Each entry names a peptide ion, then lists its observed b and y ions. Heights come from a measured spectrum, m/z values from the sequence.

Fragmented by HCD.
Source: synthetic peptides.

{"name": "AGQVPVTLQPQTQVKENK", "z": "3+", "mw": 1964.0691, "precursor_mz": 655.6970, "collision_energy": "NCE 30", "mass_to_charge": [129.066,131.081,147.113,257.124,261.156,356.193,390.198,518.293,536.293,600.323,617.362,656.865,707.388,756.923,805.449,846.468,854.983,1071.579,1199.638,1312.722,1413.770], "y": [86,43,43,836,58,185,37,55,86,23,23,14,140,39,999,52,89,457,44,36,42], "assignment": ["b2","y2²⁺","y1","b3","y2","b4","y3","y4","y9²⁺","y10²⁺","y5","y11²⁺","y12²⁺","y13²⁺","y14²⁺","y7","y15²⁺","y9","y10","y11","y12"]}

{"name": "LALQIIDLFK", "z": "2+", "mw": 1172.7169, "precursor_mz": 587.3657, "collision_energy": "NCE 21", "mass_to_charge": [147.113,185.128,298.213,426.271,495.305,522.292,539.355,635.376,748.460,876.519,989.603,1027.619], "y": [229,660,266,361,999,291,264,379,713,521,357,382], "assignment": ["y1","b2","b3","b4","y8²⁺","y4","b5","y5","y6","y7","y8","b9"]}

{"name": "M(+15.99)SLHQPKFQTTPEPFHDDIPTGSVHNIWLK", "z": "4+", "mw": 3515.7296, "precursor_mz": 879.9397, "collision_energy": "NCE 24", "mass_to_charge": [147.113,235.075,260.197,348.159,405.735,446.276,485.218,527.296,557.279,607.803,613.276,626.346,641.645,658.327,659.339,679.988,682.888,702.353,718.330,734.704,756.025,771.375,788.376,797.915,810.462,838.424,866.444,893.435,988.505,1057.200,1076.991,1101.553,1133.533,1152.076,1251.684], "y": [147,56,130,67,141,159,99,63,107,130,280,652,72,457,330,69,179,61,927,335,999,258,155,88,176,97,154,140,222,113,113,639,294,117,853], "assignment": ["y1","b2","y2","b3","y6²⁺","y3","b4","y9²⁺","b9²⁺","b10²⁺","b5","y11²⁺","b16³⁺","b11²⁺","y17³⁺","b17³⁺","y12²⁺","y18³⁺","b18³⁺","y19³⁺","b19³⁺","b13²⁺","b20³⁺","y14²⁺","y6","b7","y15²⁺","b15²⁺","y17²⁺","y27³⁺","b18²⁺","y19²⁺","b19²⁺","y20²⁺","y11"]}

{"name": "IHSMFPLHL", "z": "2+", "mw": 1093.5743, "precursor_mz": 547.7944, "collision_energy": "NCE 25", "mass_to_charge": [132.102,251.150,269.161,338.182,479.298,482.247,491.252,616.291,626.366,713.344,757.407,826.428,844.439], "y": [77,621,237,112,148,413,760,78,69,87,111,213,999], "assignment": ["y1","b2","y2","b3","y4","b8²⁺","y8²⁺","b5","y5","b6","y6","b7","y7"]}

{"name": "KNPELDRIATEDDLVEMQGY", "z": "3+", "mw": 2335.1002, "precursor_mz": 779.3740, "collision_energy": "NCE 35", "mass_to_charge": [182.081,239.103,243.145,367.161,498.202,634.336,691.849,749.363,805.905,853.453,855.439,919.960,966.537,1037.574], "y": [990,518,240,141,41,72,90,999,828,41,335,265,43,64], "assignment": ["y1","y2","b2","y3","y4","b11²⁺","b12²⁺","b13²⁺","b14²⁺","b7","b15²⁺","b16²⁺","b8","b9"]}

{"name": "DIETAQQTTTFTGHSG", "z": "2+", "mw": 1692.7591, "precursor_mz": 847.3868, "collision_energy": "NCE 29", "mass_to_charge": [229.118,300.130,357.152,358.161,458.199,459.209,530.246,582.768,605.268,658.304,668.810,706.315,786.363,807.363,887.411,908.411,1036.469,1164.528,1235.565,1236.574,1336.613,1337.622], "y": [999,223,356,733,621,606,321,69,506,111,53,599,169,594,65,878,568,422,401,190,339,124], "assignment": ["b2","y3","y4","b3","y5","b4","b5","y11²⁺","y6","b6","y13²⁺","y7","b7","y8","b8","y9","y10","y11","y12","b11","y13","b12"]}

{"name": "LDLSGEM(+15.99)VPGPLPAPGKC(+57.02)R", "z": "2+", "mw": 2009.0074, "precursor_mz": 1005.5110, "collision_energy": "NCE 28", "mass_to_charge": [175.119,575.313,615.298,617.319,762.334,785.409,791.397,834.913,861.402,891.456,995.545,1052.567,1149.620], "y": [42,57,35,286,102,351,47,106,194,281,42,41,999], "assignment": ["y1","y11²⁺","b6","y5","b7","y7","y15²⁺","y16²⁺","b8","y17²⁺","y9","y10","y11"]}

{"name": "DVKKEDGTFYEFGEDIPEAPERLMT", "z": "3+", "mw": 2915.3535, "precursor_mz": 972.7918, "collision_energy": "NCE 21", "mass_to_charge": [522.263,578.805,656.806,715.362,730.341,746.387,802.885,817.424,823.373,880.886,937.428,946.466,1043.519,1050.476,1085.994,1101.507,1156.603,1271.630], "y": [354,41,60,27,58,217,24,74,83,377,999,33,760,72,152,34,53,35], "assignment": ["y9²⁺","y10²⁺","b11²⁺","b6","b12²⁺","y6","y14²⁺","y7","b14²⁺","b15²⁺","b16²⁺","y8","y9","b18²⁺","b19²⁺","y19²⁺","y10","y11"]}

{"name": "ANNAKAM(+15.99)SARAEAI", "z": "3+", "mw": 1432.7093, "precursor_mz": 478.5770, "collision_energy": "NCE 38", "mass_to_charge": [132.102,186.087,203.139,300.130,371.167,499.262,516.256,532.282,551.775,559.320,567.800,570.299,616.296,624.822,630.357,651.815,681.843,717.389,804.367,864.424,935.461,1063.556], "y": [999,983,336,298,87,92,74,418,34,164,289,198,233,194,263,39,58,667,210,301,721,110], "assignment": ["y1","b2","y2","b3","b4","b5","b10²⁺","y10²⁺","b11²⁺","y5","y11²⁺","b6","b12²⁺","y12²⁺","y6","b13²⁺","y13²⁺","y7","b8","y8","y9","y10"]}

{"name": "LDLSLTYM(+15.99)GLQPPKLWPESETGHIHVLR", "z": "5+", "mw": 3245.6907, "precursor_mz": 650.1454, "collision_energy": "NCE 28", "mass_to_charge": [175.119,229.118,288.203,342.202,387.271,387.740,416.251,429.234,458.909,466.775,524.330,531.296,542.318,574.812,601.328,633.679,637.414,639.333,643.366,666.030,687.860,746.411,765.418,780.900,787.418,806.429,814.430,831.495,837.442,901.489,902.467,908.463,932.542,950.015,998.542,1010.486,1374.712], "y": [243,312,58,108,62,49,48,110,173,104,246,59,53,229,67,164,180,151,100,999,647,68,353,153,45,77,125,160,130,154,157,69,84,121,273,106,48], "assignment": ["y1","b2","y2","b3","y3","y6²⁺","y7²⁺","b4","y12³⁺","y8²⁺","y4","y9²⁺","b5","y10²⁺","y15³⁺","y16³⁺","y5","y11²⁺","b6","y17³⁺","y12²⁺","y19³⁺","y20³⁺","y13²⁺","b14²⁺","b7","y21³⁺","y7","y14²⁺","y15²⁺","y23³⁺","b24³⁺","y8","y16²⁺","y17²⁺","b9","y12"]}

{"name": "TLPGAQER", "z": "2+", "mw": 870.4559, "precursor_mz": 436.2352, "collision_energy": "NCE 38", "mass_to_charge": [175.119,215.139,304.162,329.169,432.220,503.257,560.279,657.331], "y": [308,107,39,468,52,205,999,890], "assignment": ["y1","b2","y2","y6²⁺","y3","y4","y5","y6"]}